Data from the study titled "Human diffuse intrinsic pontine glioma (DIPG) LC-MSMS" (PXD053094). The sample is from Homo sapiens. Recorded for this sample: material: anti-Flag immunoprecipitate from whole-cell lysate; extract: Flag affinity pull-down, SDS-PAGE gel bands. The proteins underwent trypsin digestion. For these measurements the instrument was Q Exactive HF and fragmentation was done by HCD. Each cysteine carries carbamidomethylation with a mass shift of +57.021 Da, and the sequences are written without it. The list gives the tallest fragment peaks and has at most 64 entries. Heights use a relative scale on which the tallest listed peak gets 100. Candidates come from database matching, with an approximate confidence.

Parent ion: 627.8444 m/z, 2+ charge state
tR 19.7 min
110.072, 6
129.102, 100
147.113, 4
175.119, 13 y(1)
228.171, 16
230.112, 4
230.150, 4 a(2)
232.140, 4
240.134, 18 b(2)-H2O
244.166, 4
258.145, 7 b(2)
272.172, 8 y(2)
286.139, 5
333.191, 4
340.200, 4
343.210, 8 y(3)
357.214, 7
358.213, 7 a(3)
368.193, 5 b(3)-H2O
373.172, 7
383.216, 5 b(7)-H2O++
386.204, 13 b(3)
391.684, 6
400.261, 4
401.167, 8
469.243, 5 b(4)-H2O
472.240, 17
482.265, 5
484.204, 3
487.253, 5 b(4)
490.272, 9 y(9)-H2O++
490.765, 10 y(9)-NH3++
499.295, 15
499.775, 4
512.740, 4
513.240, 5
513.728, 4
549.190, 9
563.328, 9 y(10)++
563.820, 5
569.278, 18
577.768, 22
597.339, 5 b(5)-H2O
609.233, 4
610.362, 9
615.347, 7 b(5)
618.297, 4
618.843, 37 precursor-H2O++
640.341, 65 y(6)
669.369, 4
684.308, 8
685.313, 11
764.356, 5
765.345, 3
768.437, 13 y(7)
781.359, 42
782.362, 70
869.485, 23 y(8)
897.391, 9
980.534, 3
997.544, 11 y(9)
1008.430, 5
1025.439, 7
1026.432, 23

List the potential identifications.
EKQTKPAEAPR
Match probability: 99%

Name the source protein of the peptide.
Protein RRP5 homolog (PDCD11, Q14690), residues 1520 to 1530.